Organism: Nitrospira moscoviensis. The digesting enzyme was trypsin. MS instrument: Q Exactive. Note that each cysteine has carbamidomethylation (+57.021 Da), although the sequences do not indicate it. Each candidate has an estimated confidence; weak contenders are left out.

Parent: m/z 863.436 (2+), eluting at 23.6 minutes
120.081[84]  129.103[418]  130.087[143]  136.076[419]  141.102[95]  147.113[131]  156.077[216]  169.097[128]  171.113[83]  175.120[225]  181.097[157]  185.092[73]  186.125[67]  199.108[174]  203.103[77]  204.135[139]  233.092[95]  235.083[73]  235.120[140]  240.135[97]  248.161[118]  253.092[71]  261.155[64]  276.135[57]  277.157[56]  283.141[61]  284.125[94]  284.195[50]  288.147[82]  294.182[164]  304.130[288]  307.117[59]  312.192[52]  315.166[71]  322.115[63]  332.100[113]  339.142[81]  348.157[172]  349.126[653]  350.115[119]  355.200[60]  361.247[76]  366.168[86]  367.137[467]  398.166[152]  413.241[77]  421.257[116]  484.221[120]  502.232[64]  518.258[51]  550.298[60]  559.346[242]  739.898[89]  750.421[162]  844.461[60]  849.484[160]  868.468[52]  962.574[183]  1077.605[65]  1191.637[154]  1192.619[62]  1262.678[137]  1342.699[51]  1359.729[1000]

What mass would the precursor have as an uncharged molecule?
1724.857 Da, which is the difference m/z − 1.00728 multiplied by 2.

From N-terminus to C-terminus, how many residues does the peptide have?
Residue count: 15.

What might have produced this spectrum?
NDHPANDIVTVEFVR
Probability: 99%

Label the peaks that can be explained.
imm(F) 120.08 | int. PA-28 141.10 | int. PA 169.10 | y1 175.12 | int. HP 235.12 | int. DH 253.09 | int. PAN 283.14 | a3 339.14 | b3-18 349.13 | b3-17 350.12 | b3 367.14 | int. PAND 398.17 | y3 421.26 | y4 550.30 | y13-18^2+ 739.90 | y6 750.42 | y7 849.48 | y8 962.57 | y9 1077.61 | y10 1191.64 | y11 1262.68 | y12-17 1342.70 | y12 1359.73

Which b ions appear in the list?
b3.

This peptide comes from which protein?
Plastocyanin-like domain-containing protein (NITMOv2_3660, A0A0K2GHG0), residues 918 to 932.